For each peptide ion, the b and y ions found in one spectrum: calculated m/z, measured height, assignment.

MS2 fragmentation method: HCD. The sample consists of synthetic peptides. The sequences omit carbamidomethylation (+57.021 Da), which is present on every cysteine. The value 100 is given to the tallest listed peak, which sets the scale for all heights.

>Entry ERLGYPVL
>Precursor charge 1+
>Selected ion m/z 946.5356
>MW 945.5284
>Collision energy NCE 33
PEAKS
231.170 <7%> y2
286.151 <31%> b2
328.223 <100%> y3
399.235 <12%> b3
456.257 <17%> b4
491.286 <12%> y4
619.320 <37%> b5
815.441 <29%> b7
817.493 <67%> y7

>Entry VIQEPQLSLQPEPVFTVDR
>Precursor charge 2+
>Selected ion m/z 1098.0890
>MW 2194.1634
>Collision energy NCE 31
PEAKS
175.119 <11%> y1
213.160 <9%> b2
290.146 <5%> y2
341.218 <22%> b3
389.214 <3%> y3
470.261 <13%> b4
490.262 <11%> y4
637.330 <8%> y5
695.372 <6%> b6
808.456 <9%> b7
833.452 <27%> y7
863.462 <17%> y15^2
895.488 <4%> b8
1008.572 <3%> b9
1059.547 <100%> y9
1136.631 <4%> b10
1187.605 <26%> y10
1300.690 <18%> y11
1387.722 <34%> y12
1500.806 <10%> y13
1725.917 <26%> y15

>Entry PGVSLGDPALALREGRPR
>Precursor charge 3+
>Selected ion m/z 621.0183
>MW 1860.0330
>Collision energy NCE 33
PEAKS
155.081 <40%> b2
175.119 <2%> y1
254.150 <20%> b3
272.172 <3%> y2
341.182 <9%> b4
454.266 <3%> b5
485.294 <1%> y4
534.325 <1%> y9^2
614.337 <1%> y5
618.370 <100%> y11^2
626.314 <9%> b7
675.884 <4%> y12^2
704.394 <46%> y13^2
760.936 <22%> y14^2
795.442 <8%> b16^2
804.452 <61%> y15^2
853.987 <14%> y16^2
882.497 <31%> y17^2

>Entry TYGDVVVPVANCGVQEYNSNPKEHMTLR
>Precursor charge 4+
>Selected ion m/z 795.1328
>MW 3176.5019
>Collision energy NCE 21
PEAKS
175.119 <1%> y1
265.118 <9%> b2
437.167 <5%> b4
536.235 <8%> b5
582.946 <2%> y14^3
606.811 <2%> y10^2
634.976 <2%> y16^3
635.304 <14%> b6
663.833 <2%> y11^2
688.319 <4%> y17^3
726.334 <6%> y18^3
734.372 <28%> b7
745.364 <8%> y12^2
750.013 <5%> y19^3
783.035 <4%> y20^3
786.393 <14%> y6
809.886 <7%> y13^2
815.386 <100%> y21^3
831.425 <3%> b8
848.409 <22%> y22^3
873.915 <24%> y14^2
881.432 <6%> y23^3
914.455 <4%> y24^3
930.493 <5%> b9
951.960 <19%> y16^2
1001.530 <4%> b10
1031.975 <5%> y17^2
1088.997 <8%> y18^2
1124.515 <8%> y19^2
1222.576 <16%> y21^2

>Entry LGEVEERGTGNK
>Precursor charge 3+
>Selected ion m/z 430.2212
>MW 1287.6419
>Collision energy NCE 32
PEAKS
131.081 <1%> y2^2
147.113 <15%> y1
159.592 <1%> y3^2
171.113 <16%> b2
261.156 <5%> y2
300.155 <5%> b3
316.677 <2%> y6^2
318.177 <5%> y3
381.199 <10%> y7^2
399.224 <1%> b4
419.225 <1%> y4
445.720 <14%> y8^2
476.246 <4%> y5
486.243 <3%> b9^2
495.254 <35%> y9^2
528.266 <1%> b5
559.775 <18%> y10^2
571.775 <1%> b11^2
588.286 <100%> y11^2
632.347 <5%> y6
657.309 <1%> b6
761.390 <9%> y7
890.433 <17%> y8
971.479 <1%> b9
989.501 <8%> y9
1028.501 <1%> b10

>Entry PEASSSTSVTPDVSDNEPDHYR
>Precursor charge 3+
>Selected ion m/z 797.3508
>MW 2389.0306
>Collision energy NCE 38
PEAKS
175.119 <22%> y1
227.103 <56%> b2
238.124 <4%> y3^2
295.638 <1%> y4^2
298.140 <40%> b3
338.182 <17%> y2
344.164 <7%> y5^2
385.172 <14%> b4
465.707 <2%> y7^2
472.204 <6%> b5
475.241 <100%> y3
523.220 <5%> y8^2
559.236 <5%> b6
566.736 <4%> y9^2
590.268 <7%> y4
616.271 <5%> y10^2
660.284 <4%> b7
673.784 <2%> y11^2
687.321 <75%> y5
722.310 <8%> y12^2
747.316 <5%> b8
816.363 <11%> y6
846.384 <3%> b9
916.408 <2%> y16^2
930.406 <36%> y7
947.432 <2%> b10
1045.433 <15%> y8
1132.465 <36%> y9
1159.511 <2%> b12
1231.534 <18%> y10
1346.561 <10%> y11
1443.614 <37%> y12
1544.661 <6%> y13

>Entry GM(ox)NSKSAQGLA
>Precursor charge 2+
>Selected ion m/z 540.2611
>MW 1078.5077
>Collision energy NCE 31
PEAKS
203.139 <20%> y2
205.064 <27%> b2
260.160 <5%> y3
319.107 <7%> b3
346.655 <2%> b7^2
406.139 <9%> b4
410.685 <5%> b8^2
439.195 <20%> b9^2
534.234 <4%> b5
621.266 <7%> b6
674.383 <6%> y7
692.303 <16%> b7
761.415 <7%> y8
820.362 <14%> b8
875.458 <21%> y9
877.383 <100%> b9

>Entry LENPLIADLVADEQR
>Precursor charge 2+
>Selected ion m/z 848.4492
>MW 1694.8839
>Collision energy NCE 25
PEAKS
175.119 <9%> y1
243.134 <21%> b2
303.178 <5%> y2
357.177 <37%> b3
432.220 <9%> y3
454.230 <7%> b4
547.247 <18%> y4
567.314 <27%> b5
618.284 <39%> y5
670.364 <60%> y12^2
680.398 <41%> b6
717.353 <26%> y6
727.386 <53%> y13^2
751.435 <14%> b7
830.437 <26%> y7
866.462 <10%> b8
945.464 <42%> y8
979.546 <10%> b9
1016.501 <100%> y9
1078.614 <11%> b10
1129.585 <34%> y10
1149.651 <6%> b11
1242.669 <8%> y11
1339.722 <39%> y12

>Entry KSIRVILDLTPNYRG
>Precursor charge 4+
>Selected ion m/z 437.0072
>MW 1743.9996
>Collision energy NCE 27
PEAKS
303.653 <58%> y5^2
349.240 <4%> b6^2
354.177 <3%> y6^2
395.204 <11%> y3
405.782 <6%> b7^2
463.295 <78%> b8^2
509.247 <30%> y4
519.837 <40%> b9^2
570.361 <6%> b10^2
581.317 <1%> y10^2
584.388 <3%> b5
606.299 <100%> y5
697.472 <3%> b6
810.556 <3%> b7
925.583 <23%> b8
1038.667 <3%> b9

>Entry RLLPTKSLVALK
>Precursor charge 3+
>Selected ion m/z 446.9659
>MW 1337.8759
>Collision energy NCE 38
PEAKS
147.113 <34%> y1
240.668 <1%> b4^2
260.197 <20%> y2
270.192 <18%> b2
272.197 <1%> y5^2
291.192 <1%> b5^2
331.234 <22%> y3
379.760 <1%> y7^2
383.277 <100%> b3
398.756 <11%> b7^2
430.302 <14%> y4
455.298 <5%> b8^2
478.811 <1%> y9^2
480.329 <3%> b4
504.832 <1%> b9^2
540.350 <1%> b10^2
543.386 <5%> y5
581.377 <22%> b5
630.419 <16%> y6
709.472 <9%> b6
758.513 <4%> y7
796.504 <2%> b7
859.561 <2%> y8
909.588 <1%> b8
1079.693 <1%> b10

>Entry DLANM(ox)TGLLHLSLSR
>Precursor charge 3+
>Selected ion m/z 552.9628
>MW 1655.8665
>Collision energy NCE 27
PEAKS
175.119 <2%> y1
229.118 <38%> b2
262.151 <2%> y2
300.155 <8%> b3
356.709 <4%> y6^2
375.235 <2%> y3
413.251 <3%> y7^2
414.198 <2%> b4
462.267 <9%> y4
469.793 <2%> y8^2
498.303 <15%> y9^2
541.769 <1%> b10^2
548.827 <25%> y10^2
561.234 <2%> b5
575.351 <10%> y5
622.345 <28%> y11^2
679.366 <53%> y12^2
712.410 <14%> y6
714.885 <100%> y13^2
825.494 <8%> y7
938.578 <2%> y8
995.600 <6%> y9
1096.647 <5%> y10

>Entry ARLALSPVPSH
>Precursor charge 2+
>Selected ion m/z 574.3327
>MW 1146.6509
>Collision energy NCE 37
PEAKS
156.077 <100%> y1
228.146 <3%> b2
243.109 <28%> y2
306.695 <2%> b6^2
340.162 <49%> y3
341.230 <1%> b3
355.221 <3%> b7^2
412.267 <3%> b4
439.230 <1%> y4
525.351 <6%> b5
536.283 <1%> y5
612.383 <24%> b6
623.315 <1%> y6
709.436 <7%> b7
808.504 <46%> b8
992.589 <8%> b10

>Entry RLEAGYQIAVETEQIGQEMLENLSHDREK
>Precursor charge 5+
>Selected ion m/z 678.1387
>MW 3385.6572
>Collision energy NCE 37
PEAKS
147.113 <3%> y1
270.192 <3%> b2
345.682 <9%> b6^2
386.191 <3%> y6^2
399.235 <8%> b3
409.711 <14%> b7^2
432.257 <24%> y3
466.253 <14%> b8^2
470.272 <10%> b4
499.754 <5%> y8^2
501.772 <13%> b9^2
527.294 <79%> b5
547.283 <16%> y4
564.276 <12%> y9^2
620.818 <17%> y10^2
684.342 <21%> y5
686.338 <19%> y11^2
690.357 <56%> b6
750.859 <20%> y12^2
771.374 <39%> y6
814.888 <7%> y13^2
818.416 <100%> b7
843.399 <67%> y14^2
884.458 <13%> y7
899.941 <19%> y15^2
931.500 <16%> b8
947.468 <2%> b25^3
963.971 <3%> y16^2
998.501 <23%> y8
1002.537 <21%> b9
1028.492 <3%> y17^2
1079.016 <7%> y18^2
1101.605 <6%> b10
1127.544 <26%> y9
1143.537 <3%> y19^2
1230.648 <5%> b11
1240.628 <16%> y10
1371.669 <10%> y11
1460.738 <3%> b13
1500.711 <6%> y12
1685.791 <6%> y14